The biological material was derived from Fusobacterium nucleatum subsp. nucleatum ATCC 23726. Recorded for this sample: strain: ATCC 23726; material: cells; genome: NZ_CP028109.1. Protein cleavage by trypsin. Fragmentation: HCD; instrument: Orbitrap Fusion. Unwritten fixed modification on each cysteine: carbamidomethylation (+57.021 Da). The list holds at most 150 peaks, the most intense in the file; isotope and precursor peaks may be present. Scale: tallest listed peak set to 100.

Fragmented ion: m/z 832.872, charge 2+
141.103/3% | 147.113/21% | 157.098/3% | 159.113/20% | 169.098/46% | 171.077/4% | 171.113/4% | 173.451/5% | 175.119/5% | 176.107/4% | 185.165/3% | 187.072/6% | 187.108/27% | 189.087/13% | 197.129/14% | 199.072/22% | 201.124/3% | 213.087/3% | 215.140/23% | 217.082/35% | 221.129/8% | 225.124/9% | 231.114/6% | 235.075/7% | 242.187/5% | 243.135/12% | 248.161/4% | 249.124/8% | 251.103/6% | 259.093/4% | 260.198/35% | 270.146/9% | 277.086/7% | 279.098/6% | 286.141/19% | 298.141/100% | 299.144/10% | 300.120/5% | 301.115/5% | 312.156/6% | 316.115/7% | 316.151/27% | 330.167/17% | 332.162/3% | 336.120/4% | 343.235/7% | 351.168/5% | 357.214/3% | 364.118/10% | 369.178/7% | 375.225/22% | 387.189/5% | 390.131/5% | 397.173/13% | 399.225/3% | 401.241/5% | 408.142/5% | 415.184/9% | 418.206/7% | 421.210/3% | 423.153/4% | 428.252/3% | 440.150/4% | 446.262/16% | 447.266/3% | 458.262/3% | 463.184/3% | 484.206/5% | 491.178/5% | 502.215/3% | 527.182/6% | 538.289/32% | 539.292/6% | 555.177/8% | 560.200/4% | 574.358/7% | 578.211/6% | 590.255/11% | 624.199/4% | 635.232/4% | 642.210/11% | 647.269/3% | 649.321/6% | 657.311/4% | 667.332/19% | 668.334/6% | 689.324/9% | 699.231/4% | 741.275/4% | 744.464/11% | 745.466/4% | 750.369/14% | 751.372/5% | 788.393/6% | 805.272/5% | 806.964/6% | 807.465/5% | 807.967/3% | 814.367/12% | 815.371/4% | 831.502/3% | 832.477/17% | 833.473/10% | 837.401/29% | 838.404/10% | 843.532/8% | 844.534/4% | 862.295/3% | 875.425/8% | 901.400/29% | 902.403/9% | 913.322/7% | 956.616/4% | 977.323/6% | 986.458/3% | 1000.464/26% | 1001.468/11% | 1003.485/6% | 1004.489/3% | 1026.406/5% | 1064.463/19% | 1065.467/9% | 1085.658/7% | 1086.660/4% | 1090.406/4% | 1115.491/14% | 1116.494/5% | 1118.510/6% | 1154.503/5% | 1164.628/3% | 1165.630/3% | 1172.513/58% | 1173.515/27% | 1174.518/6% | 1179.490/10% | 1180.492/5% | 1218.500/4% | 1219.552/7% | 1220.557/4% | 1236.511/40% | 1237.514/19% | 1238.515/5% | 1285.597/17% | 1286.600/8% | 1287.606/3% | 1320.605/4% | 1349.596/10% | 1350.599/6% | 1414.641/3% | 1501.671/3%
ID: VSELGDYSM[Oxidation]EYDLK 99%
Matched intensity: 71% | Bonds covered: 12 of 13 | Source protein: Beta-eliminating lyase (tnaA, D5RF17) | Location: 461-474 | Protein's organism: Fusobacterium nucleatum | Neutral mass: 1663.729 Da
Peaks accounted for:
ion	m/z
b3-H2O	298.141
y10-CH4SO	1172.513
b2-H2O	169.098
y10	1236.511
y2	260.198
internal-SE	217.082
y4	538.289
y7-CH4SO	837.401
y7	901.400
b2	187.108
y10-CH4SO+i	1173.515
b3	316.151
y8-CH4SO	1000.464
internal-EL-CO	215.140
internal-SE-H2O	199.072
y3	375.225
y1	147.113
a2	159.113
y8	1064.463
y10+i	1237.514
y5	667.332
internal-LGD	286.141
y11-CH4SO	1285.597
internal-SEL	330.167
y9-CH4SO	1115.491
y6-CH4SO	750.369
internal-SE-CO	189.087
y6	814.367
internal-EL	243.135
y9²⁺	590.255
y8-CH4SO+i	1001.468
y9	1179.490
internal-SM[Oxidation]E	364.118
b3-H2O+i	299.144
y7-CH4SO+i	838.404
y11	1349.596
internal-EL-H2O	225.124
y7+i	902.403
y8+i	1065.467
internal-ELGD	415.184
internal-M[Oxidation]EYD	555.177
y11-CH4SO+i	1286.600
internal-M[Oxidation]E	277.086
internal-SM[Oxidation]	235.075
internal-SEL-H2O	312.156
internal-YS	251.103
y10-CH4SO+2i	1174.518
internal-YSM[Oxidation]E	527.182
y4+i	539.292
y11+i	1350.599
y5-H2O	649.321
internal-DY	279.098
y5+i	668.334
internal-SELG	387.189
internal-EYD	408.142
y2-H2O	242.187
y9+i	1180.492
y9-CH4SO+i	1116.494
y6-CH4SO+i	751.372
y10+2i	1238.515
internal-EYD-H2O	390.131
y10-H2O	1218.500
internal-GDY	336.120
internal-LG	171.113
internal-GDYS	423.153
internal-M[Oxidation]EY	440.150
y6+i	815.371
y12-CH4SO	1414.641
y13-CH4SO	1501.671
y3-H2O	357.214
y11-CH4SO+2i	1287.606